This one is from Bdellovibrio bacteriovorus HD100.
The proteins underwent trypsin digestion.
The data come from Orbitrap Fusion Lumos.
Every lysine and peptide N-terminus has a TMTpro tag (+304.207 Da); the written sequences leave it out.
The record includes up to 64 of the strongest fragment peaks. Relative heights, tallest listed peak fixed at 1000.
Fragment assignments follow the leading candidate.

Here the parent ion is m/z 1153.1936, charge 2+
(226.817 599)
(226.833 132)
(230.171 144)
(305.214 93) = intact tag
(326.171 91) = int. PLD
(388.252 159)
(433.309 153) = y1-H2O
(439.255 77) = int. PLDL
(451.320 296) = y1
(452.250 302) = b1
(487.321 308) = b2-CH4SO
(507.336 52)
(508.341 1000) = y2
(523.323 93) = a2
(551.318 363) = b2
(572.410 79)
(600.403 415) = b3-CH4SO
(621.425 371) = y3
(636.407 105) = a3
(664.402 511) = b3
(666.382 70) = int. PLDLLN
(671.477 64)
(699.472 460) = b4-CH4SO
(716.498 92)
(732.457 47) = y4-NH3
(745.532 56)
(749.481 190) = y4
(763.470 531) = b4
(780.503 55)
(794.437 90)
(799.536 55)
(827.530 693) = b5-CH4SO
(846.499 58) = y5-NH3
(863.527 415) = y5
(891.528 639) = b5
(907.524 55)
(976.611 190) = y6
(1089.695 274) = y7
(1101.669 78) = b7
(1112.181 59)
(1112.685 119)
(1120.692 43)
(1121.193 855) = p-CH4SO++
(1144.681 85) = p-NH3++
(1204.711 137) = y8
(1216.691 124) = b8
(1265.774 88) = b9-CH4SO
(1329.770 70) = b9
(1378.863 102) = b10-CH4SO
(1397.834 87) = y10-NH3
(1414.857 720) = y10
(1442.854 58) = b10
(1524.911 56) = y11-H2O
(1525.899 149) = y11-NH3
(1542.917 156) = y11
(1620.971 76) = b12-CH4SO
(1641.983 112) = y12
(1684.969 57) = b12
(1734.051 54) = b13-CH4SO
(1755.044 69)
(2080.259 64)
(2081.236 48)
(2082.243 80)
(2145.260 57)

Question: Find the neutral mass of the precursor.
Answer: 2304.373 Da, obtained as 2 × (m/z − 1.00728).

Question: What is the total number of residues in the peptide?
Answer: The peptide has 15 residues.

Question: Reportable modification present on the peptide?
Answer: Yes, this peptide carries oxidation on M1.

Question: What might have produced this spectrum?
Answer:
- M[Oxidation]VIVQPLDLLNQIGK - 0.99